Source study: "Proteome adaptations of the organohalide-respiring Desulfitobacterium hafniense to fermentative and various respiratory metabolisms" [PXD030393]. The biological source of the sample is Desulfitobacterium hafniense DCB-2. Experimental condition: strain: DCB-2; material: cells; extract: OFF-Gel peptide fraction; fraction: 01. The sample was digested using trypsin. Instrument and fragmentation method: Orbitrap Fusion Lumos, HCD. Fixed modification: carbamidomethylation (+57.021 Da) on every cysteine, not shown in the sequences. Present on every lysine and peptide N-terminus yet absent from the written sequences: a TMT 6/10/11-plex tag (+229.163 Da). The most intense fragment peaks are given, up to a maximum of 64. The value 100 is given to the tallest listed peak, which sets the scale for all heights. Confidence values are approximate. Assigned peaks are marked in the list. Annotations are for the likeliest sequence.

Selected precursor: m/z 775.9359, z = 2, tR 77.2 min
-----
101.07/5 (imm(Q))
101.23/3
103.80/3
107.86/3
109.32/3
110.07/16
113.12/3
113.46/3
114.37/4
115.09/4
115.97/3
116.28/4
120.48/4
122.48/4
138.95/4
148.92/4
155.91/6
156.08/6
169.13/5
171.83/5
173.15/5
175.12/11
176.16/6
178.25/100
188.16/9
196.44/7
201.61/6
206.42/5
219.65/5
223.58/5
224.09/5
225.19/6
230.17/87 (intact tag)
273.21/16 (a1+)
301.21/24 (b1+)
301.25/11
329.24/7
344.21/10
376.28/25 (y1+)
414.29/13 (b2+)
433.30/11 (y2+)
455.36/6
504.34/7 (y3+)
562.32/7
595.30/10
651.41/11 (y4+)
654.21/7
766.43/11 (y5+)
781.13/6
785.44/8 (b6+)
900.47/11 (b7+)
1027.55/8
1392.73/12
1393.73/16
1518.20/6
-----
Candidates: {"ALGAQDDFAGK": 0.99}
Mods: only the fixed ones; Formula: C63[13C]8H113N15[15N]2O21; Theoretical neutral mass: 1549.8506 Da; Share of listed intensity explained: 39%; Cleavages seen: 7 of 10; Protein's organism: Desulfitobacterium hafniense; Measured neutral mass: 1549.857 Da